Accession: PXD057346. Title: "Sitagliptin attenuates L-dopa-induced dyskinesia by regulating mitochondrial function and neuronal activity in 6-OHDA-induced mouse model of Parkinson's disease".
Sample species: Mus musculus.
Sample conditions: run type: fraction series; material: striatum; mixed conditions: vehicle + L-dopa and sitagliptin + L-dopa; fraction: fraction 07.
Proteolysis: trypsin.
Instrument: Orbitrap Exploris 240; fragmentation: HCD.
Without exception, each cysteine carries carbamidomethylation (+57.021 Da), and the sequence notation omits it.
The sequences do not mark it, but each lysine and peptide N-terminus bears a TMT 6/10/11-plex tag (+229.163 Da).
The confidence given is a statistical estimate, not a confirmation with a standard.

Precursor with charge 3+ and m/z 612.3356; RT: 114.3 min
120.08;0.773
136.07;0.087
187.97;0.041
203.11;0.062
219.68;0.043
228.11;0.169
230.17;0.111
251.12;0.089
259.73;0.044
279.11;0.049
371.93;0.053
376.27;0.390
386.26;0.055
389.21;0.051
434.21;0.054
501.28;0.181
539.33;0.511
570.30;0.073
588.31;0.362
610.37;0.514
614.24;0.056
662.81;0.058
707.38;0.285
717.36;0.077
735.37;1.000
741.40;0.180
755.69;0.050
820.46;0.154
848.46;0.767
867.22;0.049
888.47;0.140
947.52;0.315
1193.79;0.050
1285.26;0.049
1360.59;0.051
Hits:
1) GVN(deam)SFLVFMAYK: very strong
Chemical formula: C82[13C]8H137N15[15N]2O21S
Bonds covered: 10 of 11
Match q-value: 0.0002
Protein: Dihydropyrimidinase-related protein 4 (Dpysl4, O35098)
Protein positions: 160-171
Order taken from the database: G1-V2
Annotation: {"120.08": "immonium F", "136.07": "immonium Y", "230.17": "whole tag", "251.12": "int(FM-CO)", "279.11": "int(FM)", "376.27": "y1", "386.26": "b2", "501.28": "b3", "539.33": "y2", "570.30": "b4-H2O", "588.31": "b4", "610.37": "y3", "707.38": "a5", "717.36": "b5-H2O", "735.37": "b5", "741.40": "y4", "820.46": "a6", "848.46": "b6", "888.47": "y5", "947.52": "b7"}